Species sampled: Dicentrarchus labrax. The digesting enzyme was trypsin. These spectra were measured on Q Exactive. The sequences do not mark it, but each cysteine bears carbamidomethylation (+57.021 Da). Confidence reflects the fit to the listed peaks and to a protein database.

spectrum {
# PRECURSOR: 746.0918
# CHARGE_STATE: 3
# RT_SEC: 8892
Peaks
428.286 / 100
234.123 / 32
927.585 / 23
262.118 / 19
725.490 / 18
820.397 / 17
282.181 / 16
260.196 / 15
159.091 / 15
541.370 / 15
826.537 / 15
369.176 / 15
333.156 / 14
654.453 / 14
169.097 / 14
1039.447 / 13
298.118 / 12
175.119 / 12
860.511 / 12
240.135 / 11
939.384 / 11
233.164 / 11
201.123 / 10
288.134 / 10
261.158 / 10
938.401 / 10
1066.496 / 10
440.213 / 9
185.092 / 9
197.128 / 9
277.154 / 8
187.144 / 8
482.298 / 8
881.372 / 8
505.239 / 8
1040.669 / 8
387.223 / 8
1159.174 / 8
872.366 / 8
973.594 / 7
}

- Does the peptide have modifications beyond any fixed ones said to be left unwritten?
  Modifications to report: none.

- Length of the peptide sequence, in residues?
  The peptide has 21 residues.

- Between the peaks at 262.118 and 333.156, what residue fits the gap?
  It works out to 71.038, which fits alanine (A) (residue mass 71.037).

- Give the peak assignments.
  260.196 -> y2+ +LK | 428.286 -> y4+ +PA | 541.370 -> y5+ +I | 654.453 -> y6+ +L | 725.490 -> y7+ +A | 826.537 -> y8+ +T | 927.585 -> y9+ +T | 1040.669 -> y10+ +L | 262.118 -> b2+ +NF | 333.156 -> b3+ +A | 234.123 -> a2+ | 169.097 -> internal PA | 277.154 -> internal YI | 282.181 -> internal IPA | 387.223 -> internal LTTA

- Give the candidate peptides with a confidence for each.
  NFATNTLGTYILTTALIPALK, almost certain, 99%

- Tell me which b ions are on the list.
  b2 and b3.

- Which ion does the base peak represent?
  The identity of the m/z 428.286 peak is y4+: the last 4 residues (PALK), charge 1+.

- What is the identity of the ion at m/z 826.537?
  The signal at m/z 826.537 corresponds to y8+, namely the last 8 residues (TALIPALK), charge 1+.

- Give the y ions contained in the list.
  y2, y4, y5, y6, y7, y8, y9 and y10.